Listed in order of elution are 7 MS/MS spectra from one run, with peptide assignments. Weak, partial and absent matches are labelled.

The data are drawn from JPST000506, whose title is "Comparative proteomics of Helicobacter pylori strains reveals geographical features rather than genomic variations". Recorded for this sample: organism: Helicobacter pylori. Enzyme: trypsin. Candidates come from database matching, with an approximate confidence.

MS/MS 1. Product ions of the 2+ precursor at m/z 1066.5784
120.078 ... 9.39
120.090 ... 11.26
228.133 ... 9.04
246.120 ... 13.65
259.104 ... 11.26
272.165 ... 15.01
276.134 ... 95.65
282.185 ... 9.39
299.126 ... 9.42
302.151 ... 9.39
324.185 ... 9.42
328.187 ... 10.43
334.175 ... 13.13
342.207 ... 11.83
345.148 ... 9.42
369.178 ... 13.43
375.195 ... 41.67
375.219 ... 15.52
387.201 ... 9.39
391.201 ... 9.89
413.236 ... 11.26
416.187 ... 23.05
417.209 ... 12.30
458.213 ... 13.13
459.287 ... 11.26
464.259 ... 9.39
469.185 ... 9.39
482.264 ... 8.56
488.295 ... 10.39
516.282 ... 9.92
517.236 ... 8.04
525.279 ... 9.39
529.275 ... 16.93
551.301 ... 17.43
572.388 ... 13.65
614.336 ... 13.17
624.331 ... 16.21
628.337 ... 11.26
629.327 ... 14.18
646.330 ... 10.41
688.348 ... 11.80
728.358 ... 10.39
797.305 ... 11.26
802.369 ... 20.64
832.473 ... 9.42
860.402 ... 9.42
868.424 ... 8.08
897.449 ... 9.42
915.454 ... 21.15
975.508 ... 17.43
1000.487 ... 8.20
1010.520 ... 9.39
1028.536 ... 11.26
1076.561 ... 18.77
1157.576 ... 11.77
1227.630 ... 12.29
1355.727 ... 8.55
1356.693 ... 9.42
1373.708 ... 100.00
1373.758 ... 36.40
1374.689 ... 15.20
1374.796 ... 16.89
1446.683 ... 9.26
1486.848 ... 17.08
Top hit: FQVISALPSLTGSVC(cam)LLQAK (90%)
PTMs: carbamidomethylation on C15
Elemental formula: C96H162N24O28S
Explained intensity: 31%
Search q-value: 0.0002
Observed mass: 2131.142 Da
Assignments:
120.078 ... 9.39 = Imm-F
120.090 ... 11.26 = unknown
228.133 ... 9.04 = unknown
246.120 ... 13.65 = unknown
259.104 ... 11.26 = b(2)-NH3
272.165 ... 15.01 = unknown
276.134 ... 95.65 = b(2)
282.185 ... 9.39 = unknown
299.126 ... 9.42 = unknown
302.151 ... 9.39 = unknown
324.185 ... 9.42 = unknown
328.187 ... 10.43 = unknown
334.175 ... 13.13 = unknown
342.207 ... 11.83 = unknown
345.148 ... 9.42 = unknown
369.178 ... 13.43 = unknown
375.195 ... 41.67 = b(3)
375.219 ... 15.52 = unknown
387.201 ... 9.39 = unknown
391.201 ... 9.89 = unknown
413.236 ... 11.26 = unknown
416.187 ... 23.05 = unknown
417.209 ... 12.30 = unknown
458.213 ... 13.13 = unknown
459.287 ... 11.26 = y(4)
464.259 ... 9.39 = unknown
469.185 ... 9.39 = unknown
482.264 ... 8.56 = unknown
488.295 ... 10.39 = b(4)
516.282 ... 9.92 = unknown
517.236 ... 8.04 = unknown
525.279 ... 9.39 = unknown
529.275 ... 16.93 = unknown
551.301 ... 17.43 = unknown
572.388 ... 13.65 = y(5)
614.336 ... 13.17 = unknown
624.331 ... 16.21 = unknown
628.337 ... 11.26 = b(6)-H2O
629.327 ... 14.18 = b(6)-NH3
646.330 ... 10.41 = unknown
688.348 ... 11.80 = unknown
728.358 ... 10.39 = unknown
797.305 ... 11.26 = unknown
802.369 ... 20.64 = unknown
832.473 ... 9.42 = unknown
860.402 ... 9.42 = unknown
868.424 ... 8.08 = unknown
897.449 ... 9.42 = unknown
915.454 ... 21.15 = unknown
975.508 ... 17.43 = unknown
1000.487 ... 8.20 = unknown
1010.520 ... 9.39 = unknown
1028.536 ... 11.26 = unknown
1076.561 ... 18.77 = y(10)
1157.576 ... 11.77 = unknown
1227.630 ... 12.29 = unknown
1355.727 ... 8.55 = y(13)-H2O
1356.693 ... 9.42 = y(13)-NH3
1373.708 ... 100.00 = unknown
1373.758 ... 36.40 = y(13)
1374.689 ... 15.20 = unknown
1374.796 ... 16.89 = unknown
1446.683 ... 9.26 = unknown
1486.848 ... 17.08 = y(14)

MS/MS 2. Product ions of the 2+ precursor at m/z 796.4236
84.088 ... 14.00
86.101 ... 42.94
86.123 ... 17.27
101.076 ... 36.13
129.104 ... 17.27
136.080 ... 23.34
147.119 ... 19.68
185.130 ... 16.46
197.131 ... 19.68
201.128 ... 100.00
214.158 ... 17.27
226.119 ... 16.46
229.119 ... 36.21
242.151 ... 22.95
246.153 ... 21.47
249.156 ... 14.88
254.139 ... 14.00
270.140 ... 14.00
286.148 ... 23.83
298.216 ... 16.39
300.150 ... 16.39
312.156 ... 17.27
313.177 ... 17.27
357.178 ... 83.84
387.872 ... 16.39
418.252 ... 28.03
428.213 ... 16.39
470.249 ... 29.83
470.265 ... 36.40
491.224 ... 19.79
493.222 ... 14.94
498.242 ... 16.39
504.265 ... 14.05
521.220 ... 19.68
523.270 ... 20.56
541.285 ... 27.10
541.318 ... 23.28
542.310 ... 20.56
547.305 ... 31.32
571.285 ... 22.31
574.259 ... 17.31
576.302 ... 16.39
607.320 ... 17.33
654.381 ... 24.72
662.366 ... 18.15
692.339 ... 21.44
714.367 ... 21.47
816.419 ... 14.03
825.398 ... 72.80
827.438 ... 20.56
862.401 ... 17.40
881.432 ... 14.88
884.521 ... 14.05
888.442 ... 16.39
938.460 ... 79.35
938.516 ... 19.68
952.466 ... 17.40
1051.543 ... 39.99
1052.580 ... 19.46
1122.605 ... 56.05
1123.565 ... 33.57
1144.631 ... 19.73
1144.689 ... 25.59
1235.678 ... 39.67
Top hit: DIQIAILYDELSAK (90%)
PTMs: none
Elemental formula: C72H118N16O24
Explained intensity: 24%
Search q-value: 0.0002
Observed mass: 1590.833 Da
Assignments:
84.088 ... 14.00 = unknown
86.101 ... 42.94 = unknown
86.123 ... 17.27 = unknown
101.076 ... 36.13 = unknown
129.104 ... 17.27 = y(1)-H2O
136.080 ... 23.34 = unknown
147.119 ... 19.68 = unknown
185.130 ... 16.46 = unknown
197.131 ... 19.68 = unknown
201.128 ... 100.00 = unknown
214.158 ... 17.27 = unknown
226.119 ... 16.46 = unknown
229.119 ... 36.21 = b(2)
242.151 ... 22.95 = unknown
246.153 ... 21.47 = unknown
249.156 ... 14.88 = unknown
254.139 ... 14.00 = unknown
270.140 ... 14.00 = unknown
286.148 ... 23.83 = unknown
298.216 ... 16.39 = unknown
300.150 ... 16.39 = unknown
312.156 ... 17.27 = unknown
313.177 ... 17.27 = unknown
357.178 ... 83.84 = b(3)
387.872 ... 16.39 = unknown
418.252 ... 28.03 = unknown
428.213 ... 16.39 = unknown
470.249 ... 29.83 = unknown
470.265 ... 36.40 = b(4)
491.224 ... 19.79 = unknown
493.222 ... 14.94 = unknown
498.242 ... 16.39 = unknown
504.265 ... 14.05 = unknown
521.220 ... 19.68 = unknown
523.270 ... 20.56 = unknown
541.285 ... 27.10 = unknown
541.318 ... 23.28 = unknown
542.310 ... 20.56 = unknown
547.305 ... 31.32 = y(5)
571.285 ... 22.31 = unknown
574.259 ... 17.31 = unknown
576.302 ... 16.39 = unknown
607.320 ... 17.33 = unknown
654.381 ... 24.72 = b(6)
662.366 ... 18.15 = unknown
692.339 ... 21.44 = unknown
714.367 ... 21.47 = unknown
816.419 ... 14.03 = unknown
825.398 ... 72.80 = y(7)
827.438 ... 20.56 = unknown
862.401 ... 17.40 = unknown
881.432 ... 14.88 = unknown
884.521 ... 14.05 = unknown
888.442 ... 16.39 = unknown
938.460 ... 79.35 = unknown
938.516 ... 19.68 = unknown
952.466 ... 17.40 = unknown
1051.543 ... 39.99 = unknown
1052.580 ... 19.46 = unknown
1122.605 ... 56.05 = y(10)
1123.565 ... 33.57 = unknown
1144.631 ... 19.73 = unknown
1144.689 ... 25.59 = unknown
1235.678 ... 39.67 = y(11)

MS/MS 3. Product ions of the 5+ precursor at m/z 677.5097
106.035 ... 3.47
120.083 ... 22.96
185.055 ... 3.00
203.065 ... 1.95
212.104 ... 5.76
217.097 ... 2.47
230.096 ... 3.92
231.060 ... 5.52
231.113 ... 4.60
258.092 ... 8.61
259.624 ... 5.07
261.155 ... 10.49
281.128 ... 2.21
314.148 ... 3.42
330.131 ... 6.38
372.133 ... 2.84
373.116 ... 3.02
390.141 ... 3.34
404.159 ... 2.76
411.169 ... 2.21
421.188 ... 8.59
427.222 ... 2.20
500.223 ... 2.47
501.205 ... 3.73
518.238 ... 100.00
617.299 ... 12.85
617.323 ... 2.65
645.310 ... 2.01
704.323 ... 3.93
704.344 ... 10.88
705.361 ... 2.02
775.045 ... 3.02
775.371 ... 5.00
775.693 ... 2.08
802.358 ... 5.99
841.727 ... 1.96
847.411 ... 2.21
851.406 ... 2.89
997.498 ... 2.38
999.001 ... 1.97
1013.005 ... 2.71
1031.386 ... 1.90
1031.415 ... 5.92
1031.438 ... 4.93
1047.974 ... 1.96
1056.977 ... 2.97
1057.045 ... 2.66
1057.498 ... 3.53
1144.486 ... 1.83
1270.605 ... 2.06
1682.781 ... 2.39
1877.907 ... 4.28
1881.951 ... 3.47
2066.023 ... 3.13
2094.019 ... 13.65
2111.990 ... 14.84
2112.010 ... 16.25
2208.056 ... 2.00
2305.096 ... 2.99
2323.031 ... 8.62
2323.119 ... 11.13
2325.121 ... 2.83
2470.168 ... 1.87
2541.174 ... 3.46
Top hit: RTEIQESYESIDTEDLIANEPM(ox)VVSM(ox)SHK (60%)
Observed mass: 3382.512 Da
Assignments:
106.035 ... 3.47 = unknown
120.083 ... 22.96 = unknown
185.055 ... 3.00 = unknown
203.065 ... 1.95 = unknown
212.104 ... 5.76 = unknown
217.097 ... 2.47 = unknown
230.096 ... 3.92 = unknown
231.060 ... 5.52 = unknown
231.113 ... 4.60 = unknown
258.092 ... 8.61 = unknown
259.624 ... 5.07 = y(4)^2
261.155 ... 10.49 = unknown
281.128 ... 2.21 = unknown
314.148 ... 3.42 = unknown
330.131 ... 6.38 = unknown
372.133 ... 2.84 = unknown
373.116 ... 3.02 = unknown
390.141 ... 3.34 = unknown
404.159 ... 2.76 = unknown
411.169 ... 2.21 = unknown
421.188 ... 8.59 = unknown
427.222 ... 2.20 = unknown
500.223 ... 2.47 = y(4)-H2O
501.205 ... 3.73 = y(4)-NH3
518.238 ... 100.00 = y(4)
617.299 ... 12.85 = unknown
617.323 ... 2.65 = unknown
645.310 ... 2.01 = unknown
704.323 ... 3.93 = unknown
704.344 ... 10.88 = y(6)
705.361 ... 2.02 = unknown
775.045 ... 3.02 = unknown
775.371 ... 5.00 = unknown
775.693 ... 2.08 = unknown
802.358 ... 5.99 = unknown
841.727 ... 1.96 = unknown
847.411 ... 2.21 = y(22)^3
851.406 ... 2.89 = unknown
997.498 ... 2.38 = unknown
999.001 ... 1.97 = unknown
1013.005 ... 2.71 = unknown
1031.386 ... 1.90 = unknown
1031.415 ... 5.92 = unknown
1031.438 ... 4.93 = unknown
1047.974 ... 1.96 = unknown
1056.977 ... 2.97 = unknown
1057.045 ... 2.66 = unknown
1057.498 ... 3.53 = unknown
1144.486 ... 1.83 = unknown
1270.605 ... 2.06 = y(22)^2
1682.781 ... 2.39 = unknown
1877.907 ... 4.28 = unknown
1881.951 ... 3.47 = unknown
2066.023 ... 3.13 = a(18)
2094.019 ... 13.65 = b(18)
2111.990 ... 14.84 = unknown
2112.010 ... 16.25 = unknown
2208.056 ... 2.00 = b(19)
2305.096 ... 2.99 = unknown
2323.031 ... 8.62 = unknown
2323.119 ... 11.13 = unknown
2325.121 ... 2.83 = unknown
2470.168 ... 1.87 = unknown
2541.174 ... 3.46 = unknown

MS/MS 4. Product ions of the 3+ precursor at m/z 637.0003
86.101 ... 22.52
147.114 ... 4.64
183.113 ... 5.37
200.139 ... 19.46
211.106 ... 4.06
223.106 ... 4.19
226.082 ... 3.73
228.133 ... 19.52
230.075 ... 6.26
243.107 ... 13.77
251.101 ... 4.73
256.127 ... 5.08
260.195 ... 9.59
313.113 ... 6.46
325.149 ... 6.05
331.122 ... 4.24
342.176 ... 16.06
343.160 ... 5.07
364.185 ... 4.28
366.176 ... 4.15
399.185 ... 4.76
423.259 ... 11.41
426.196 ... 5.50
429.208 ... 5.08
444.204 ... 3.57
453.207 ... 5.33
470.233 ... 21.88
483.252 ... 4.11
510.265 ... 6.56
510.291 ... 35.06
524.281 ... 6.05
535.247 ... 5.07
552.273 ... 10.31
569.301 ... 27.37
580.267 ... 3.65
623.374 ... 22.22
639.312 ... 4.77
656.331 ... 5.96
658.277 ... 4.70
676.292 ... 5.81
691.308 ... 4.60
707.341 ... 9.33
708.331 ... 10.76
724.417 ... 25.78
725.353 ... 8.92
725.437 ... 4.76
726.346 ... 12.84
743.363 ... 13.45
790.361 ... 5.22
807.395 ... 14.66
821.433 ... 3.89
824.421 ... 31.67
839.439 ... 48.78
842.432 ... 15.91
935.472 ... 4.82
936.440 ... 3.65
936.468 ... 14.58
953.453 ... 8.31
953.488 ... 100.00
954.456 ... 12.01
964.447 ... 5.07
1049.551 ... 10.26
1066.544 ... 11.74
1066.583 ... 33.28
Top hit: NLNQVSSVINDTISYLK at M+1 (90%)
PTMs: none
Elemental formula: C83H138N22O29
Explained intensity: 77%
Observed mass: 1907.979 Da (M+1 peak)
Assignments:
86.101 ... 22.52 = unknown
147.114 ... 4.64 = y(1)
183.113 ... 5.37 = unknown
200.139 ... 19.46 = a(2)
211.106 ... 4.06 = b(2)-NH3
223.106 ... 4.19 = SY-CO internal
226.082 ... 3.73 = unknown
228.133 ... 19.52 = b(2)
230.075 ... 6.26 = ND internal
243.107 ... 13.77 = NQ internal
251.101 ... 4.73 = SY internal
256.127 ... 5.08 = unknown
260.195 ... 9.59 = y(2)
313.113 ... 6.46 = NDT-H2O internal
325.149 ... 6.05 = b(3)-NH3
331.122 ... 4.24 = NDT internal
342.176 ... 16.06 = b(3)
343.160 ... 5.07 = IND internal
364.185 ... 4.28 = ISY internal
366.176 ... 4.15 = unknown
399.185 ... 4.76 = unknown
423.259 ... 11.41 = y(3)
426.196 ... 5.50 = unknown
429.208 ... 5.08 = NQVS internal
444.204 ... 3.57 = INDT internal
453.207 ... 5.33 = b(4)-NH3
470.233 ... 21.88 = b(4)
483.252 ... 4.11 = unknown
510.265 ... 6.56 = unknown
510.291 ... 35.06 = y(4)
524.281 ... 6.05 = unknown
535.247 ... 5.07 = unknown
552.273 ... 10.31 = b(5)-NH3
569.301 ... 27.37 = b(5)
580.267 ... 3.65 = unknown
623.374 ... 22.22 = y(5)
639.312 ... 4.77 = b(6)-NH3
656.331 ... 5.96 = b(6)
658.277 ... 4.70 = unknown
676.292 ... 5.81 = unknown
691.308 ... 4.60 = unknown
707.341 ... 9.33 = unknown
708.331 ... 10.76 = unknown
724.417 ... 25.78 = y(6)
725.353 ... 8.92 = b(7)-H2O
725.437 ... 4.76 = unknown
726.346 ... 12.84 = b(7)-NH3
743.363 ... 13.45 = b(7)
790.361 ... 5.22 = unknown
807.395 ... 14.66 = unknown
821.433 ... 3.89 = y(7)-H2O
824.421 ... 31.67 = b(8)-H2O
839.439 ... 48.78 = y(7)
842.432 ... 15.91 = b(8)
935.472 ... 4.82 = y(8)-H2O
936.440 ... 3.65 = unknown
936.468 ... 14.58 = y(8)-NH3
953.453 ... 8.31 = unknown
953.488 ... 100.00 = y(8)
954.456 ... 12.01 = unknown
964.447 ... 5.07 = unknown
1049.551 ... 10.26 = y(9)-NH3
1066.544 ... 11.74 = unknown
1066.583 ... 33.28 = y(9)

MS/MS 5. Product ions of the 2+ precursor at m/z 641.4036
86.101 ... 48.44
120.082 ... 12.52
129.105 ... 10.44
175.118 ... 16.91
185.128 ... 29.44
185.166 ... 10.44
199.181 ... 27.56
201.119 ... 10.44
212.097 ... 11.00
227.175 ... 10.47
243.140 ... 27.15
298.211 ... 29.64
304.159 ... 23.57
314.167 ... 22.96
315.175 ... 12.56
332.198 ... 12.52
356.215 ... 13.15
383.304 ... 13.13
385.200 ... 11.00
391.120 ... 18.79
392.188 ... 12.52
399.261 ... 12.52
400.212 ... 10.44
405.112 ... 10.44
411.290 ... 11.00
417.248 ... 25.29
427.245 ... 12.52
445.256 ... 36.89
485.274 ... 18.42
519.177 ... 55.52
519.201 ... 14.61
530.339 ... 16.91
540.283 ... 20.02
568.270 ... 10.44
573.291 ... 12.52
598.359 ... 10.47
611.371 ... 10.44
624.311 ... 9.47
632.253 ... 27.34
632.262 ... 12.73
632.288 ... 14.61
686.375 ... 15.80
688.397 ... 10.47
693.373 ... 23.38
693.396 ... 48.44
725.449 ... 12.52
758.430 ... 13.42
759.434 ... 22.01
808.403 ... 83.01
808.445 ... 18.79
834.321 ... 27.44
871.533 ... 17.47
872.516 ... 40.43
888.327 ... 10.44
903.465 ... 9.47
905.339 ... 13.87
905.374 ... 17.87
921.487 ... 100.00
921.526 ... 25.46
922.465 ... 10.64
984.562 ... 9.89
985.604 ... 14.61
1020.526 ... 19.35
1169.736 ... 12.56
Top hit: IALILAEILNKA (90%)
PTMs: none
Elemental formula: C60H108N14O16
Explained intensity: 9%
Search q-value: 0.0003
Observed mass: 1280.793 Da
Assignments:
86.101 ... 48.44 = unknown
120.082 ... 12.52 = unknown
129.105 ... 10.44 = unknown
175.118 ... 16.91 = unknown
185.128 ... 29.44 = b(2)
185.166 ... 10.44 = unknown
199.181 ... 27.56 = unknown
201.119 ... 10.44 = unknown
212.097 ... 11.00 = unknown
227.175 ... 10.47 = unknown
243.140 ... 27.15 = unknown
298.211 ... 29.64 = b(3)
304.159 ... 23.57 = unknown
314.167 ... 22.96 = unknown
315.175 ... 12.56 = unknown
332.198 ... 12.52 = y(3)
356.215 ... 13.15 = unknown
383.304 ... 13.13 = unknown
385.200 ... 11.00 = unknown
391.120 ... 18.79 = unknown
392.188 ... 12.52 = unknown
399.261 ... 12.52 = unknown
400.212 ... 10.44 = unknown
405.112 ... 10.44 = unknown
411.290 ... 11.00 = b(4)
417.248 ... 25.29 = unknown
427.245 ... 12.52 = unknown
445.256 ... 36.89 = unknown
485.274 ... 18.42 = unknown
519.177 ... 55.52 = unknown
519.201 ... 14.61 = unknown
530.339 ... 16.91 = unknown
540.283 ... 20.02 = unknown
568.270 ... 10.44 = unknown
573.291 ... 12.52 = unknown
598.359 ... 10.47 = unknown
611.371 ... 10.44 = unknown
624.311 ... 9.47 = unknown
632.253 ... 27.34 = unknown
632.262 ... 12.73 = unknown
632.288 ... 14.61 = unknown
686.375 ... 15.80 = unknown
688.397 ... 10.47 = unknown
693.373 ... 23.38 = unknown
693.396 ... 48.44 = unknown
725.449 ... 12.52 = unknown
758.430 ... 13.42 = y(7)
759.434 ... 22.01 = unknown
808.403 ... 83.01 = unknown
808.445 ... 18.79 = unknown
834.321 ... 27.44 = unknown
871.533 ... 17.47 = y(8)
872.516 ... 40.43 = unknown
888.327 ... 10.44 = unknown
903.465 ... 9.47 = unknown
905.339 ... 13.87 = unknown
905.374 ... 17.87 = unknown
921.487 ... 100.00 = unknown
921.526 ... 25.46 = unknown
922.465 ... 10.64 = unknown
984.562 ... 9.89 = unknown
985.604 ... 14.61 = unknown
1020.526 ... 19.35 = unknown
1169.736 ... 12.56 = unknown

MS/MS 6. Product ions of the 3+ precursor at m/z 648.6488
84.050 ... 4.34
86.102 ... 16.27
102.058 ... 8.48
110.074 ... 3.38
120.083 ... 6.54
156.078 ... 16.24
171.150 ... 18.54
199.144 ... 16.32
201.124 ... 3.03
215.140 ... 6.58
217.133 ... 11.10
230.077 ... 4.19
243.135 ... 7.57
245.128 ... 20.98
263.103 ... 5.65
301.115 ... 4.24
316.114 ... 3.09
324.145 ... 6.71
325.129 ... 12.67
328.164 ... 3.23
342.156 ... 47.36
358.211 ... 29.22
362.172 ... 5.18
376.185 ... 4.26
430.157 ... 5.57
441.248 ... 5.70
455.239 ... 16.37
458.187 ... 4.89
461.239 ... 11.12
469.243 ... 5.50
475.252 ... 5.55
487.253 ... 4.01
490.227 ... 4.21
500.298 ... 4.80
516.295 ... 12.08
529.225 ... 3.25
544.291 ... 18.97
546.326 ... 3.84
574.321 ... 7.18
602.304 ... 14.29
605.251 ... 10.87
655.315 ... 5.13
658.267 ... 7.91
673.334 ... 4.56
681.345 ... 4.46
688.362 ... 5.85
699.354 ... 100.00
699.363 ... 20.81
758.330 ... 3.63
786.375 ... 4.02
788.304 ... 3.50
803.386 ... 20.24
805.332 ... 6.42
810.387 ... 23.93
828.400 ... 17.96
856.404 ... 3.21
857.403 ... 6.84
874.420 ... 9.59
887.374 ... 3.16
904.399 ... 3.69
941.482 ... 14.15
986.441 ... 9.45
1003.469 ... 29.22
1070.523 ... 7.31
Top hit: VVFDLNDAEIEPFLWH (99%)
PTMs: none
Elemental formula: C93H130N20O26
Explained intensity: 67%
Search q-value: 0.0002
Observed mass: 1942.925 Da
Assignments:
84.050 ... 4.34 = unknown
86.102 ... 16.27 = unknown
102.058 ... 8.48 = unknown
110.074 ... 3.38 = unknown
120.083 ... 6.54 = Imm-F
156.078 ... 16.24 = y(1)
171.150 ... 18.54 = a(2)
199.144 ... 16.32 = b(2)
201.124 ... 3.03 = unknown
215.140 ... 6.58 = EI-CO internal
217.133 ... 11.10 = PF-CO internal
230.077 ... 4.19 = ND internal
243.135 ... 7.57 = EI internal
245.128 ... 20.98 = PF internal
263.103 ... 5.65 = FD internal
301.115 ... 4.24 = NDA internal
316.114 ... 3.09 = DAE internal
324.145 ... 6.71 = y(2)-H2O
325.129 ... 12.67 = unknown
328.164 ... 3.23 = unknown
342.156 ... 47.36 = y(2)
358.211 ... 29.22 = PFL internal
362.172 ... 5.18 = VFD internal
376.185 ... 4.26 = FDL internal
430.157 ... 5.57 = NDAE internal
441.248 ... 5.70 = unknown
455.239 ... 16.37 = y(3)
458.187 ... 4.89 = DLND internal
461.239 ... 11.12 = b(4)
469.243 ... 5.50 = unknown
475.252 ... 5.55 = VFDL internal
487.253 ... 4.01 = IEPF internal
490.227 ... 4.21 = FDLN internal
500.298 ... 4.80 = unknown
516.295 ... 12.08 = unknown
529.225 ... 3.25 = unknown
544.291 ... 18.97 = PFLW internal
546.326 ... 3.84 = a(5)
574.321 ... 7.18 = b(5)
602.304 ... 14.29 = y(4)
605.251 ... 10.87 = unknown
655.315 ... 5.13 = unknown
658.267 ... 7.91 = unknown
673.334 ... 4.56 = unknown
681.345 ... 4.46 = unknown
688.362 ... 5.85 = b(6)
699.354 ... 100.00 = unknown
699.363 ... 20.81 = y(5)
758.330 ... 3.63 = unknown
786.375 ... 4.02 = b(7)-NH3
788.304 ... 3.50 = unknown
803.386 ... 20.24 = b(7)
805.332 ... 6.42 = unknown
810.387 ... 23.93 = y(6)-H2O
828.400 ... 17.96 = y(6)
856.404 ... 3.21 = b(8)-H2O
857.403 ... 6.84 = b(8)-NH3
874.420 ... 9.59 = b(8)
887.374 ... 3.16 = unknown
904.399 ... 3.69 = unknown
941.482 ... 14.15 = y(7)
986.441 ... 9.45 = b(9)-NH3
1003.469 ... 29.22 = b(9)
1070.523 ... 7.31 = y(8)

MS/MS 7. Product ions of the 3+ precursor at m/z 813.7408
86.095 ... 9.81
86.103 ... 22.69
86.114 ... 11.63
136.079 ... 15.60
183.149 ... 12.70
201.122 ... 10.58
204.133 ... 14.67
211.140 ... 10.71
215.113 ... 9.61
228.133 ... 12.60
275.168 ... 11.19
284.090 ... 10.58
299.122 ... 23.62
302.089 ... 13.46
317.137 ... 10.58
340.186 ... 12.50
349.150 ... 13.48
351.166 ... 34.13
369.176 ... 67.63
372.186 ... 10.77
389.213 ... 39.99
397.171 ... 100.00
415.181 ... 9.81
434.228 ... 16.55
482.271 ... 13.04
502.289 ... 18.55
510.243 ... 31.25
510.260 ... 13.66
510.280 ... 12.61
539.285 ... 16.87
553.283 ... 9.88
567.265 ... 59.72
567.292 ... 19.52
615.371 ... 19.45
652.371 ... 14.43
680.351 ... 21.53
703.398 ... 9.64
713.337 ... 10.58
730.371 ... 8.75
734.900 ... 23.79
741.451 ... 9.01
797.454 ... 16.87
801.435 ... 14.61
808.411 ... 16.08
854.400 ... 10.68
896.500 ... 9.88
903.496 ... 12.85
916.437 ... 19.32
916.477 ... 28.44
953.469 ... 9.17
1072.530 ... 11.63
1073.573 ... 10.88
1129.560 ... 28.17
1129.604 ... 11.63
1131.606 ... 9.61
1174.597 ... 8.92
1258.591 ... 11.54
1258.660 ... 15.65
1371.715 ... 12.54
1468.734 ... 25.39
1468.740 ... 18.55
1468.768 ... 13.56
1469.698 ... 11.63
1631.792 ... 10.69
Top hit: MLNLAHQVGQTLNPENLTGNFK (30%) / MLNLAHQVGQTINPENLTGNFK (30%)
Leucine and isoleucine cannot be told apart here.
Observed mass: 2438.201 Da
Assignments for the first candidate:
86.095 ... 9.81 = Imm-L/I
86.103 ... 22.69 = unknown
86.114 ... 11.63 = unknown
136.079 ... 15.60 = unknown
183.149 ... 12.70 = unknown
201.122 ... 10.58 = unknown
204.133 ... 14.67 = unknown
211.140 ... 10.71 = unknown
215.113 ... 9.61 = unknown
228.133 ... 12.60 = unknown
275.168 ... 11.19 = unknown
284.090 ... 10.58 = unknown
299.122 ... 23.62 = unknown
302.089 ... 13.46 = unknown
317.137 ... 10.58 = unknown
340.186 ... 12.50 = y(6)^2
349.150 ... 13.48 = unknown
351.166 ... 34.13 = unknown
369.176 ... 67.63 = unknown
372.186 ... 10.77 = unknown
389.213 ... 39.99 = unknown
397.171 ... 100.00 = unknown
415.181 ... 9.81 = unknown
434.228 ... 16.55 = unknown
482.271 ... 13.04 = unknown
502.289 ... 18.55 = unknown
510.243 ... 31.25 = unknown
510.260 ... 13.66 = y(9)^2
510.280 ... 12.61 = unknown
539.285 ... 16.87 = unknown
553.283 ... 9.88 = unknown
567.265 ... 59.72 = unknown
567.292 ... 19.52 = unknown
615.371 ... 19.45 = unknown
652.371 ... 14.43 = unknown
680.351 ... 21.53 = b(6)
703.398 ... 9.64 = unknown
713.337 ... 10.58 = unknown
730.371 ... 8.75 = unknown
734.900 ... 23.79 = unknown
741.451 ... 9.01 = unknown
797.454 ... 16.87 = unknown
801.435 ... 14.61 = unknown
808.411 ... 16.08 = b(7)
854.400 ... 10.68 = unknown
896.500 ... 9.88 = unknown
903.496 ... 12.85 = unknown
916.437 ... 19.32 = unknown
916.477 ... 28.44 = unknown
953.469 ... 9.17 = unknown
1072.530 ... 11.63 = unknown
1073.573 ... 10.88 = unknown
1129.560 ... 28.17 = unknown
1129.604 ... 11.63 = unknown
1131.606 ... 9.61 = unknown
1174.597 ... 8.92 = unknown
1258.591 ... 11.54 = unknown
1258.660 ... 15.65 = unknown
1371.715 ... 12.54 = unknown
1468.734 ... 25.39 = unknown
1468.740 ... 18.55 = unknown
1468.768 ... 13.56 = unknown
1469.698 ... 11.63 = unknown
1631.792 ... 10.69 = unknown